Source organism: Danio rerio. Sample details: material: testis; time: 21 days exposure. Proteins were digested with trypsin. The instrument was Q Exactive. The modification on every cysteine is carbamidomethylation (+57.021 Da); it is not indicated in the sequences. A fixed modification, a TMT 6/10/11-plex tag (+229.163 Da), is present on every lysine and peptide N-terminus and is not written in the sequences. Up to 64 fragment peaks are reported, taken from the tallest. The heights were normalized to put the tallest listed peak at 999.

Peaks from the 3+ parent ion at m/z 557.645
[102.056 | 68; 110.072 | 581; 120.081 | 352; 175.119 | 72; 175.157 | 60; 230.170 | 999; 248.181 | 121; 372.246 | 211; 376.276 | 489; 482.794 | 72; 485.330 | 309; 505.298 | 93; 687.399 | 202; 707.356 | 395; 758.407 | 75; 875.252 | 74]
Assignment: QFSDFLGDRK [90%]
Modifications: only the fixed ones | Matched intensity: 62% | Cleavages seen: 3 of 9 | Precursor neutral mass: 1669.913 Da
Peak assignments: 120.08 is imm. F, 230.17 is cleaved tag, 376.28 is y1, 482.79 is y6^2, 505.30 is b2, 687.40 is y4-17, 707.36 is b4